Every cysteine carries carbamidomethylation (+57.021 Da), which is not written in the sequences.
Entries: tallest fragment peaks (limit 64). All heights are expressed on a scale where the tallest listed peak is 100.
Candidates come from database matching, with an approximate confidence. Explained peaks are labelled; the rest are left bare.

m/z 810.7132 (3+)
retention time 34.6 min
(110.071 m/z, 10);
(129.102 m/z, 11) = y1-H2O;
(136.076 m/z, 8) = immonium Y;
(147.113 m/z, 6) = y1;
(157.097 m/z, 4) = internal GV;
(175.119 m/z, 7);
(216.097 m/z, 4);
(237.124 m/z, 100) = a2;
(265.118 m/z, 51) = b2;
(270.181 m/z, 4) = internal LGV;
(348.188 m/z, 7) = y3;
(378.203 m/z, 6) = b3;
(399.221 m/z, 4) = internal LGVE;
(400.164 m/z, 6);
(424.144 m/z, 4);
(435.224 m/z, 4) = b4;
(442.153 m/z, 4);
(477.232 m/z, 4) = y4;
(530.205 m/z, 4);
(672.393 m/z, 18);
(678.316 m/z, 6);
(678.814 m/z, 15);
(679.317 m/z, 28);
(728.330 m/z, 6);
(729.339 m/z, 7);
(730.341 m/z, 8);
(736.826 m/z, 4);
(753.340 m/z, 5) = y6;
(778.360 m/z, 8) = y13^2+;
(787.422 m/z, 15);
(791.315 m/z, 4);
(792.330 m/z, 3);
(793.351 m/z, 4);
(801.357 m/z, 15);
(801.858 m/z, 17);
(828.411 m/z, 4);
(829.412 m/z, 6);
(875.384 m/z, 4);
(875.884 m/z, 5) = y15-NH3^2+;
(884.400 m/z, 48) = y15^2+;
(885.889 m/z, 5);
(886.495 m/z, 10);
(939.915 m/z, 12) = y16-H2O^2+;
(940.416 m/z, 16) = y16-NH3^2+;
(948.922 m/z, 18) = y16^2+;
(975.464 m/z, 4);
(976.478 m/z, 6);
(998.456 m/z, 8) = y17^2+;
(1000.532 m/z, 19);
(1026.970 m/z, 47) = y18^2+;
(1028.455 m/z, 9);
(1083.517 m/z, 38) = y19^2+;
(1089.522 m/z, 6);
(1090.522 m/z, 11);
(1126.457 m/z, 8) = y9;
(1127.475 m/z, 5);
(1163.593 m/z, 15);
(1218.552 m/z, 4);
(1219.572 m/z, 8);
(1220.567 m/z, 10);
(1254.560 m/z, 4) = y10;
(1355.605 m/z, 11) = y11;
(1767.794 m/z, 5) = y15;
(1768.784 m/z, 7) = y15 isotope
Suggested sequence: TYLGVEPDTVTKDEEFEESNK
Certainty: very high
Also possible: n/a
Mods: none; Elemental formula: C105H160N24O42; Calculated mass: 2429.1122 Da; Precursor mass error: +2.3 ppm; Bonds covered: 13 of 20; Neutral mass: 2429.118 Da

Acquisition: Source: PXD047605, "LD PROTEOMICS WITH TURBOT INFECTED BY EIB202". Sample origin: Scophthalmus maximus. Digestion was done with trypsin. MS2 spectra: HCD, acquired on Q Exactive HF.